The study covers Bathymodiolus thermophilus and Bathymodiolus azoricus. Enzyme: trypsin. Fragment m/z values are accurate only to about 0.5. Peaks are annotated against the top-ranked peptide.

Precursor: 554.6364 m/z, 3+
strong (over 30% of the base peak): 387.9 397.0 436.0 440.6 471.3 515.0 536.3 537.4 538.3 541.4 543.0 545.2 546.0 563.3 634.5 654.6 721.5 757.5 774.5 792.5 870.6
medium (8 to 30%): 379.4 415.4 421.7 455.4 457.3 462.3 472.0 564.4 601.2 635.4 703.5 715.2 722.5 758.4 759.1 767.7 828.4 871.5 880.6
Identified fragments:
462.3  y4
563.3  y5 +T
634.5  y6 +A
721.5  y7 +S
792.5  y8 +A
397.0  y8^2+
767.7  y15^2+
757.5  b7
379.4  b7^2+
870.6  b8 +I
436.0  b8^2+
471.3  b9^2+ +A
515.0  b10^2+ +S
601.2  b12^2+ +AT
703.5  y7-H2O
715.2  b14^2+ or y14-H2O^2+
564.4  y5 isotope
635.4  y6 isotope
722.5  y7 isotope
871.5  b8 isotope
Matches:
1. KSELIDAIASATDLSK (prob. 99%)
Modifications: none | Formula: C71H124N18O27 | Calculated mass: 1660.8883 Da | Cleavages seen: 7 of 15 | Observed mass: 1660.887 Da | Peptide ends: one end was not made by the enzyme | Residues whose order the peaks leave open: S2-A7, D13-K16